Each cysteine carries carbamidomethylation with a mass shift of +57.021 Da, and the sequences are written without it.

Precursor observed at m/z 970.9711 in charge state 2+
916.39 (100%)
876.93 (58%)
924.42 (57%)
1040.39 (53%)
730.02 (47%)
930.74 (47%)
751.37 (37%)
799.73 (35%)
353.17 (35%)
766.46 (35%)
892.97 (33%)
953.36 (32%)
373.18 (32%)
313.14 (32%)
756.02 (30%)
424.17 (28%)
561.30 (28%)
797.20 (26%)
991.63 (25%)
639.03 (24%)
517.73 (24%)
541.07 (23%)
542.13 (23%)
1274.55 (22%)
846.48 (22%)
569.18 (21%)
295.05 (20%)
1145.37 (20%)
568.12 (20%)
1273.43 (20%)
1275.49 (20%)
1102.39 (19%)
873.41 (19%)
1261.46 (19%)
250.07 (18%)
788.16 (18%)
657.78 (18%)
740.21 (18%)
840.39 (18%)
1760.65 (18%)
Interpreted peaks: 373.18: y3+ | 916.39: y8+ | 1273.43: y11+ | 766.46: b7-NH3+
First choice: IEPNTIDLEPSTEEPEK - 60%

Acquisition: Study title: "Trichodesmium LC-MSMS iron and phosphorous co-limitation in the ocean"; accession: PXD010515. Sample source (organism): Trichodesmium erythraeum IMS101. Sample conditions: strain: IMS101. The protease used was trypsin. Tandem mass spectra were obtained on Orbitrap Fusion. Expect fragment mass errors of up to 0.5 m/z.